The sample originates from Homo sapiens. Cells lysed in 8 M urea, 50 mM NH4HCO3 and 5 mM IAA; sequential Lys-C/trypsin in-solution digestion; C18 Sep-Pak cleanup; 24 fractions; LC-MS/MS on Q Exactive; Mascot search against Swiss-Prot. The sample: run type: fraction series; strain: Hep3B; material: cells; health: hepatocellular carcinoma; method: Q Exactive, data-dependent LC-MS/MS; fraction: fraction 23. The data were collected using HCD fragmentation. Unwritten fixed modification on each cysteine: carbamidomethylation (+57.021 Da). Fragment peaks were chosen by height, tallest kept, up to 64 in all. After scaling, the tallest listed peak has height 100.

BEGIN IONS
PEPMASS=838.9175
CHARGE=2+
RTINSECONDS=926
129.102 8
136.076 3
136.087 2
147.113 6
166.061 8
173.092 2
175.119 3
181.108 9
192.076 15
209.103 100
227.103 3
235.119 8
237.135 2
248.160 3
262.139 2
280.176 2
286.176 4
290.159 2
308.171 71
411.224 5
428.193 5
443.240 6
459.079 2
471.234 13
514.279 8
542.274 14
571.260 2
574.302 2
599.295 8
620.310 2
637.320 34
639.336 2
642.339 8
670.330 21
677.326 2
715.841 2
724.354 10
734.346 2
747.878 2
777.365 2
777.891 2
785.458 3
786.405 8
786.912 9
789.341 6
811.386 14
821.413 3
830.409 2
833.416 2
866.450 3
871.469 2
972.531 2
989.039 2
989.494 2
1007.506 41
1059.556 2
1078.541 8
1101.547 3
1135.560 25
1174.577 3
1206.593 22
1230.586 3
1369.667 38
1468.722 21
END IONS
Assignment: AHVYAGAPVSSPEYTK
Match confidence: 99%
Formula: C76H113N19O24 | Precursor mass error: -0.1 ppm | Intensity explained: 81% | Bond coverage: 12 of 15 | Source protein: Ubiquitin-conjugating enzyme E2 K (UBE2K, P61086) | Location: 149-164 | Protein's organism: Homo sapiens | Order taken from the database: A1-H2, P8-V9, P12-E13
Labelled peaks: y1 147.11 | y2 248.16 | y3 411.22 | y5 637.32 | y6 724.35 | y7 811.39 | y9 1007.51 | y10 1078.54 | y11 1135.56 | y12 1206.59 | y13 1369.67 | y14 1468.72 | b2 209.10 | b3 308.17 | b4 471.23 | b5 542.27 | b6 599.30 | b7 670.33 | b9 866.45 | y1-H2O 129.10 | y9-H2O 989.49 | b3-H2O 290.16 | a2 181.11 | a3 280.18 | a4 443.24 | a5 514.28 | a7 642.34 | parent-NH3 2+ 830.41 | internal PE 227.10 | internal HV 237.14 | imm Y 136.08